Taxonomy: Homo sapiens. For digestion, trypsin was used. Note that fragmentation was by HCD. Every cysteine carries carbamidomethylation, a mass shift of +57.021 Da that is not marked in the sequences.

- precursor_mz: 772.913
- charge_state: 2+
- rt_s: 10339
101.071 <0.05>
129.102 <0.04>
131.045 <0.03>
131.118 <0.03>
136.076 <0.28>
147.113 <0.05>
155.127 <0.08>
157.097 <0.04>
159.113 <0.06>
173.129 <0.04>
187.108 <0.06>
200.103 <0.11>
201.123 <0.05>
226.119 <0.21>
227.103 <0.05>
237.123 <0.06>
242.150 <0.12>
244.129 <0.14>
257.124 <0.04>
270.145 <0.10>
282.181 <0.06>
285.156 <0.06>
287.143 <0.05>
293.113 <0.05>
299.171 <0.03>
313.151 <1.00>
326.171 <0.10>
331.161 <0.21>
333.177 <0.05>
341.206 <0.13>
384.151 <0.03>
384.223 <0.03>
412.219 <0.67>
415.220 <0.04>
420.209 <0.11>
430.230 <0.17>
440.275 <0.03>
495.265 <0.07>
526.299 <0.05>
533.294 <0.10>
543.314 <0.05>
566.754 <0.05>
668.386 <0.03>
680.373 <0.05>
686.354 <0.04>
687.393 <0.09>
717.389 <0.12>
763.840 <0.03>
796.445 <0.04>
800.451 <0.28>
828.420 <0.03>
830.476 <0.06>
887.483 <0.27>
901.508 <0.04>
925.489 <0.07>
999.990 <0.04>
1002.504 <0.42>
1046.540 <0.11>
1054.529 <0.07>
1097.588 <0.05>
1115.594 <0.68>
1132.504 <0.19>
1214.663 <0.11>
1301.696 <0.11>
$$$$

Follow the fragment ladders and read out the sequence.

The precursor ion at m/z 772.913 carries charge 2+, so its neutral mass is 1543.811 Da.

y series, read from the C-terminus, starting from water plus a proton (19.018):
y1 147.113: +128.095 = K
y 333.177: +186.064 = a gap (could be W, or A + D, or E + G, in either order)
y 420.209: +87.032 = S
y 533.294: +113.085 = L/I
y 800.451: +267.157 = a gap, not read here
y 887.483: +87.032 = S
y 1002.504: +115.021 = D
y 1115.594: +113.090 = L/I
y 1214.663: +99.069 = V
y 1301.696: +87.033 = S
MH+ minus the last y ion: 243.12 = a gap (could be D + K, or R + S, in either order)

Reading from the N-terminal end, the b series starts at a proton (1.007):
b1 131.045: +130.038 = S with the terminal +43.01
b2 244.129: +113.084 = L/I
b3 331.161: +87.032 = S
b4 430.230: +99.069 = V
b5 543.314: +113.084 = L/I

From these steps alone: [Carbamyl]-SLSVLDS[gap 267.157]LS[gap 186.064]K. L is written for L/I.

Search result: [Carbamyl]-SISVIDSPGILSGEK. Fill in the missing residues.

Gap 267.157 -> PGI (267.158)
Gap 186.064 -> GE (186.064)
The whole peptide comes to 1543.809 Da, against 1543.811 measured.

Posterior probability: 99%
Fragment matches: 147.113 y1+, 333.177 y3+, 420.209 y4+, 533.294 y5+, 800.451 y8+, 887.483 y9+, 1002.504 y10+, 1115.594 y11+, 1214.663 y12+, 1301.696 y13+, 131.045 b1+, 244.129 b2+, 331.161 b3+, 430.230 b4+, 543.314 b5+, 129.102 y1-H2O+, 1097.588 y11-H2O+, 226.119 b2-H2O+, 313.151 b3-H2O+, 412.219 b4-H2O+, 159.113 int SV-CO, 173.129 int IS-CO, 187.108 int SV, 201.123 int IS, 415.220 int SVID